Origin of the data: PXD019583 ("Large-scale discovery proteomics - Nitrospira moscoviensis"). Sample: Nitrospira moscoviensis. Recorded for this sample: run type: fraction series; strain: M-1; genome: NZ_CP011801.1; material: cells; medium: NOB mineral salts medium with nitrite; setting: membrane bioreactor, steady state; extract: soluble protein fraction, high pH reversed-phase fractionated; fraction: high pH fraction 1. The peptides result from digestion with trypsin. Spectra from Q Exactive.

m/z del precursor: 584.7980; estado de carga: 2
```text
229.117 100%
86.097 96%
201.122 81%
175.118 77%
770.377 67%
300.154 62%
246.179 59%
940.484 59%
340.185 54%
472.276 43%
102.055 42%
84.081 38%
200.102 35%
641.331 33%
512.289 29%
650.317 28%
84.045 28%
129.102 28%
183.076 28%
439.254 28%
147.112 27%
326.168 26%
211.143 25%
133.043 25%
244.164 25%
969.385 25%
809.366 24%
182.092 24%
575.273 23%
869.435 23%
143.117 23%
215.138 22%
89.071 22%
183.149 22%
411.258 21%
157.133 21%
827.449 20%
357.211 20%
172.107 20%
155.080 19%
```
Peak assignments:
y(1) +R	175.118
y(4) +SLH	512.289
y(5) +E	641.331
y(6) +E	770.377
y(7) +V	869.435
y(8) +A	940.484
b(2) +VE	229.117
b(3) +A	300.154
a(2)	201.122
imm E-H2O	84.045
imm L/I	86.097
imm E	102.055
Ranking:
- VEAVEESLHR, 0.99
Chemical formula: C49H81N15O18 | Calculated monoisotopic mass: 1167.5884 Da | Share of listed intensity explained: 47% | Bond coverage: 6 of 9 | Taxon: Nitrospira moscoviensis | Measured neutral mass: 1167.581 Da | Residues whose order the peaks leave open: V1-E2, S7-H9